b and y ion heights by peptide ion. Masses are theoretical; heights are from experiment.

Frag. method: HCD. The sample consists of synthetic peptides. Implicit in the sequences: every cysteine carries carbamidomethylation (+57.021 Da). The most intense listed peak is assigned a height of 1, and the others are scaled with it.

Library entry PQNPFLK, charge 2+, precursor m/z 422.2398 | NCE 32
147.113[1.00] <y(1)>
226.119[0.50] <b(2)>
260.197[0.68] <y(2)>
340.162[0.60] <b(3)>
407.265[0.14] <y(3)>
437.214[0.28] <b(4)>
504.318[0.49] <y(4)>
584.283[0.20] <b(5)>
618.361[0.43] <y(5)>
746.420[0.46] <y(6)>

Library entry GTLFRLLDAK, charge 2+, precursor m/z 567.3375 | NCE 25
147.113[0.23] <y(1)>
159.076[0.04] <b(2)>
218.150[1.00] <y(2)>
272.160[0.01] <b(3)>
288.169[0.01] <b(5)^2+>
333.177[0.15] <y(3)>
431.761[0.03] <y(7)^2+>
446.261[0.03] <y(4)>
458.766[0.02] <b(8)^2+>
488.303[0.10] <y(8)^2+>
494.285[0.01] <b(9)^2+>
538.827[0.02] <y(9)^2+>
559.345[0.03] <y(5)>
575.330[0.04] <b(5)>
688.414[0.03] <b(6)>
715.446[0.04] <y(6)>
801.498[0.17] <b(7)>
862.515[0.08] <y(7)>
916.525[0.98] <b(8)>
975.599[0.04] <y(8)>
987.562[0.26] <b(9)>

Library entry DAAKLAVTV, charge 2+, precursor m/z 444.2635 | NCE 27
118.086[0.52] <y(1)>
187.071[0.24] <b(2)>
219.134[1.00] <y(2)>
258.108[0.04] <b(3)>
285.666[0.01] <b(6)^2+>
318.202[0.03] <y(3)>
335.200[0.02] <b(7)^2+>
385.724[0.08] <b(8)^2+>
386.203[0.05] <b(4)>
499.287[0.13] <b(5)>
570.325[0.42] <b(6)>
630.419[0.08] <y(6)>
669.393[0.80] <b(7)>
701.456[0.27] <y(7)>
770.441[0.32] <b(8)>

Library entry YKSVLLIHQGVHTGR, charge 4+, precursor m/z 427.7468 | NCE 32
175.119[0.14] <y(1)>
232.140[0.08] <y(2)>
235.627[0.10] <y(4)^2+>
292.166[0.14] <b(2)>
297.823[0.17] <y(8)^3+>
313.672[0.04] <y(6)^2+>
333.188[0.30] <y(3)>
335.518[0.07] <y(9)^3+>
373.212[0.07] <y(10)^3+>
377.701[0.06] <y(7)^2+>
379.198[0.09] <b(3)>
410.907[0.12] <y(11)^3+>
443.930[0.02] <y(12)^3+>
446.231[1.00] <y(8)^2+>
459.266[0.02] <b(12)^3+>
470.247[0.21] <y(4)>
472.941[0.04] <y(13)^3+>
478.266[0.04] <b(4)>
502.773[0.41] <y(9)^2+>
515.639[0.05] <y(14)^3+>
559.315[0.32] <y(10)^2+>
569.315[0.04] <y(5)>
570.332[0.04] <b(10)^2+>
591.350[0.09] <b(5)>
615.857[0.48] <y(11)^2+>
626.337[0.50] <y(6)>
665.391[0.04] <y(12)^2+>
704.434[0.06] <b(6)>
708.907[0.09] <y(13)^2+>
754.395[0.48] <y(7)>
891.454[0.18] <y(8)>
1004.538[0.05] <y(9)>
1117.623[0.02] <y(10)>

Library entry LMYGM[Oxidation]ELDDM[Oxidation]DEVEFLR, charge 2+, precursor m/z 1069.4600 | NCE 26
288.203[0.12] <y(2)>
435.271[0.36] <y(3)>
564.314[0.51] <y(4)>
663.382[0.18] <y(5)>
741.295[0.15] <b(6)>
854.379[0.13] <b(7)>
907.452[0.14] <y(7)>
947.398[1.00] <y(15)^2+>
1169.514[0.14] <y(9)>
1284.541[0.78] <y(10)>
1397.625[0.52] <y(11)>
1526.668[0.17] <y(12)>
1730.725[0.17] <y(14)>

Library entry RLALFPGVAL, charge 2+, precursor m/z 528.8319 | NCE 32
132.102[0.23] <y(1)>
203.139[0.37] <y(2)>
301.195[0.01] <b(5)^2+>
302.207[0.08] <y(3)>
341.230[0.01] <b(3)>
349.721[0.05] <b(6)^2+>
378.232[0.08] <b(7)^2+>
427.766[0.02] <b(8)^2+>
454.314[0.10] <b(4)>
456.282[0.11] <y(5)>
463.285[0.01] <b(9)^2+>
601.382[0.55] <b(5)>
603.350[0.01] <y(6)>
755.456[1.00] <b(7)>
854.525[0.57] <b(8)>
925.562[0.19] <b(9)>

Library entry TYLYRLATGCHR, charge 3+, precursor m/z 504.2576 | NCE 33
175.119[0.09] <y(1)>
265.118[0.09] <b(2)>
265.119[0.09] <y(4)^2+>
312.178[0.01] <y(2)>
315.642[0.01] <y(5)^2+>
378.202[0.01] <b(3)>
472.209[0.01] <y(3)>
485.754[0.03] <y(8)^2+>
529.230[0.04] <y(4)>
567.285[0.28] <y(9)^2+>
623.827[1.00] <y(10)^2+>
630.278[0.07] <y(5)>
697.367[0.03] <b(5)>
701.315[0.03] <y(6)>
705.359[0.21] <y(11)^2+>
810.451[0.01] <b(6)>
814.399[0.05] <y(7)>
881.488[0.01] <b(7)>

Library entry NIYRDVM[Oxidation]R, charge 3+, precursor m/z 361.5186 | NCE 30
175.119[0.32] <y(1)>
228.134[0.02] <b(2)>
322.154[0.27] <y(2)>
346.679[0.35] <y(5)^2+>
421.223[0.05] <y(3)>
428.211[1.00] <y(6)^2+>
484.753[0.09] <y(7)^2+>
536.250[0.07] <y(4)>

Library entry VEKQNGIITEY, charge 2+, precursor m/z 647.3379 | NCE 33
182.081[1.00] <y(1)>
229.118[0.36] <b(2)>
311.124[0.24] <y(2)>
328.672[0.04] <b(6)^2+>
357.213[0.07] <b(3)>
385.214[0.14] <b(7)^2+>
412.171[0.30] <y(3)>
441.756[0.04] <b(8)^2+>
485.272[0.25] <b(4)>
492.280[0.09] <b(9)^2+>
525.255[0.09] <y(4)>
556.801[0.02] <b(10)^2+>
599.315[0.14] <b(5)>
638.340[0.04] <y(5)>
656.336[0.32] <b(6)>
695.361[0.02] <y(6)>
769.420[0.68] <b(7)>
809.404[0.02] <y(7)>
882.504[0.30] <b(8)>
983.552[0.12] <b(9)>
1065.557[0.18] <y(9)>
1112.595[0.06] <b(10)>
1194.600[0.05] <y(10)>

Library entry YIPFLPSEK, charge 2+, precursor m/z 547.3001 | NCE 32
147.113[0.05] <y(1)>
276.155[0.02] <y(2)>
277.155[0.09] <b(2)>
363.187[0.03] <y(3)>
409.226[1.00] <y(7)^2+>
460.240[0.63] <y(4)>
465.768[0.01] <y(8)^2+>
573.324[0.31] <y(5)>
720.393[0.24] <y(6)>
817.445[0.72] <y(7)>
818.445[0.12] <b(7)>

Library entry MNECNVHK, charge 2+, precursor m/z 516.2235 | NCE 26
147.113[0.40] <y(1)>
246.091[0.50] <b(2)>
284.172[0.14] <y(2)>
375.133[0.13] <b(3)>
450.703[0.67] <y(7)^2+>
657.314[0.48] <y(5)>
786.356[1.00] <y(6)>
885.334[0.19] <b(7)>
900.399[0.63] <y(7)>

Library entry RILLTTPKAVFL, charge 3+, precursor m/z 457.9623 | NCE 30
132.102[1.00] <y(1)>
270.192[0.07] <b(2)>
279.170[0.33] <y(2)>
299.208[0.05] <b(5)^2+>
337.715[0.10] <y(6)^2+>
383.277[0.44] <b(3)>
449.276[0.01] <y(4)>
462.305[0.03] <b(8)^2+>
496.361[0.51] <b(4)>
497.824[0.69] <b(9)^2+>
547.358[0.38] <b(10)^2+>
577.371[0.05] <y(5)>
597.408[0.35] <b(5)>
620.892[0.06] <b(11)^2+>
674.424[0.37] <y(6)>
698.456[0.87] <b(6)>
775.471[0.03] <y(7)>
795.509[0.02] <b(7)>
876.519[0.01] <y(8)>
923.604[0.09] <b(8)>
994.641[0.02] <b(9)>

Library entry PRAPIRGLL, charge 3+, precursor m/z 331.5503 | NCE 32
127.584[0.02] <b(2)^2+>
132.102[0.41] <y(1)>
163.103[0.04] <b(3)^2+>
211.629[0.03] <b(4)^2+>
254.161[0.39] <b(2)>
325.198[0.28] <b(3)>
346.222[0.78] <b(6)^2+>
374.732[1.00] <b(7)^2+>
422.251[0.02] <b(4)>
431.275[0.16] <b(8)^2+>
448.295[0.05] <y(8)^2+>
458.309[0.32] <y(4)>
535.335[0.13] <b(5)>
571.393[0.13] <y(5)>
668.445[0.04] <y(6)>
739.482[0.03] <y(7)>
748.458[0.06] <b(7)>

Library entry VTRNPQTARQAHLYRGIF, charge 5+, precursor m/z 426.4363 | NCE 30
166.086[0.92] <y(1)>
201.123[0.07] <b(2)>
236.137[0.04] <b(4)^2+>
279.170[0.01] <y(2)>
284.664[0.01] <b(5)^2+>
357.224[0.21] <b(3)>
384.724[0.11] <y(6)^2+>
399.217[0.01] <b(7)^2+>
434.735[0.04] <b(8)^2+>
444.583[0.05] <y(11)^3+>
453.253[0.13] <y(7)^2+>
454.245[0.14] <b(12)^3+>
471.267[0.77] <b(4)>
478.265[0.35] <y(12)^3+>
488.772[0.04] <y(8)^2+>
492.293[0.17] <y(4)>
512.786[0.06] <b(9)^2+>
520.951[0.15] <y(13)^3+>
546.294[0.02] <b(14)^3+>
552.801[0.02] <y(9)^2+>
553.302[0.33] <y(14)^3+>
576.815[0.03] <b(10)^2+>
591.317[0.06] <y(15)^3+>
598.327[0.11] <b(15)^3+>
612.334[0.11] <b(11)^2+>
617.335[0.17] <b(16)^3+>
630.852[0.03] <y(10)^2+>
643.350[0.05] <y(16)^3+>
655.356[1.00] <y(5)>
666.370[0.13] <y(11)^2+>
680.863[0.02] <b(12)^2+>
716.894[0.37] <y(12)^2+>
768.440[0.79] <y(6)>
780.923[0.11] <y(13)^2+>
829.450[0.02] <y(14)^2+>
905.499[0.04] <y(7)>
1104.595[0.01] <y(9)>